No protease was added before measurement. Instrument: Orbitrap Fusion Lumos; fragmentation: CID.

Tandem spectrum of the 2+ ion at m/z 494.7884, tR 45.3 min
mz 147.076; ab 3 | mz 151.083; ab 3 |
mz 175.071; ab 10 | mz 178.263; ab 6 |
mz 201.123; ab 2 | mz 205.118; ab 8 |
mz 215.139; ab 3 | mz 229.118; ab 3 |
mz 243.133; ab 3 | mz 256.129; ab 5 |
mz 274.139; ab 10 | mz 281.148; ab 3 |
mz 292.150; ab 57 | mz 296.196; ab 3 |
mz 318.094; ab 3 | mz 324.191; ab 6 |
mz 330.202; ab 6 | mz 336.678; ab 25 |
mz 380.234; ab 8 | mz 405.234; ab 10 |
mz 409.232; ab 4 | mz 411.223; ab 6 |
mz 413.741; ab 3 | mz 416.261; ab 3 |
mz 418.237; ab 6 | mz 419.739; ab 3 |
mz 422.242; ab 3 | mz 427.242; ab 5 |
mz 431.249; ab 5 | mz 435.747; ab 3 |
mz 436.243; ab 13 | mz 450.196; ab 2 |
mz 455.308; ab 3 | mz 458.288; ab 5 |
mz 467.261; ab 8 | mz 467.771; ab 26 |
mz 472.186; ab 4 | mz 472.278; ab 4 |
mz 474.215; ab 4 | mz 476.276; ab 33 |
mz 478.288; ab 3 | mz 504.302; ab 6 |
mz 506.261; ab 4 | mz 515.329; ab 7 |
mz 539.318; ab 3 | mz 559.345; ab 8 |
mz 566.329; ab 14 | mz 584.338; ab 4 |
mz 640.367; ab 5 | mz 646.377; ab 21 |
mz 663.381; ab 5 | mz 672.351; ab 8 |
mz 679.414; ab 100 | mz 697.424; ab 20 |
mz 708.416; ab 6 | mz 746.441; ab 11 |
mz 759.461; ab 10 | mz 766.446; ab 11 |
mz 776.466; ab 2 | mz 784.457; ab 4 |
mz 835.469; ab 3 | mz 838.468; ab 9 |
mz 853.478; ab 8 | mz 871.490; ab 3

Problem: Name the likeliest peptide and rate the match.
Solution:
* EINKVISSV, confident, 99%

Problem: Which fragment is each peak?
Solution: int. SS-CO 147.08, int. SS 175.07, int. IS 201.12, y2 205.12, a2 215.14, b2 243.13, y3-H2O 274.14, y3 292.15, y4 405.23, b8-H2O++ 427.24, b8++ 436.24, b4-H2O 467.26, y5 504.30, b5-H2O 566.33, b5 584.34, b6-H2O 679.41, b6 697.42, y7 746.44, b7-H2O 766.45, b7 784.46, b8-H2O 853.48, b8 871.49
Likely interfering peptide: EVISKTPTL/2 at m/z 494.29, with b2 229.12, y3 330.20, y4 431.25, y5 559.35, y6 646.38, y7 759.46